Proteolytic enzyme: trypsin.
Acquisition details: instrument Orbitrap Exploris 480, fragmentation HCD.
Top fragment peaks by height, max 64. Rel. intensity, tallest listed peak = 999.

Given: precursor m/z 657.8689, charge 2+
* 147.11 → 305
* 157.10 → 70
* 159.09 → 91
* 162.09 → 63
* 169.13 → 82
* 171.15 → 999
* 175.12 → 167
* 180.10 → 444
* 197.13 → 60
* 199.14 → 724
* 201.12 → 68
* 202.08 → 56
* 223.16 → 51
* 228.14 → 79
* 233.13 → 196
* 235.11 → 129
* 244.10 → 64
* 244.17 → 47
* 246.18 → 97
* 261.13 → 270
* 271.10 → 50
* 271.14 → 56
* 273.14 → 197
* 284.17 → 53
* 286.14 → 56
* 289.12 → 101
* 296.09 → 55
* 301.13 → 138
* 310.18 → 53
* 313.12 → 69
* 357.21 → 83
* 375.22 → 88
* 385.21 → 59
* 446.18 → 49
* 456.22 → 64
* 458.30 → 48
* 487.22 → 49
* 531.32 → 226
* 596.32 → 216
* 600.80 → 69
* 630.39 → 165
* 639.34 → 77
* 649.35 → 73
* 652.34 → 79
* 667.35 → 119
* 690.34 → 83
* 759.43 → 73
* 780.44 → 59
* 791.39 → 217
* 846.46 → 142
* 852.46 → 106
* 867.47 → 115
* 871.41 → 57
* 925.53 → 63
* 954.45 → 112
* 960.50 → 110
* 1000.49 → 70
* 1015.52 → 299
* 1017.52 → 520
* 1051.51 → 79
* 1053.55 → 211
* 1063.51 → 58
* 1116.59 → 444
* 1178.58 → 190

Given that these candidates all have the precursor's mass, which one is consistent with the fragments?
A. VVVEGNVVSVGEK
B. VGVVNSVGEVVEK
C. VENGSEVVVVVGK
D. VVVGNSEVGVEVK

D, which is VVVGNSEVGVEVK. b and y ions matched to peaks: 4 for A, 6 for B, 2 for C and 11 for D.

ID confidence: 99%
Peak labels:
* 171.15 = a2
* 199.14 = b2
* 1017.52 = y10
* 1116.59 = y11
* 147.11 = y1
* 531.32 = y5
* 630.39 = y6
* 846.46 = y8
* 960.50 = y9
* 246.18 = y2
* 375.22 = y3
* 357.21 = y3-H2O
* 759.43 = y7
* 649.35 = parent-NH3++
* 1000.49 = y10-NH3
* 157.10 = int VG
* 385.21 = int EVGV
* 271.14 = int VGN
* 202.08 = int NS
* 286.14 = int EVG
Likely co-fragmented peptide: HYYSISINYR, charge 2, m/z 658.33; its peaks: y1 175.12, b2 301.13, y5 652.34, y7 852.46, y8 1015.52, y9 1178.58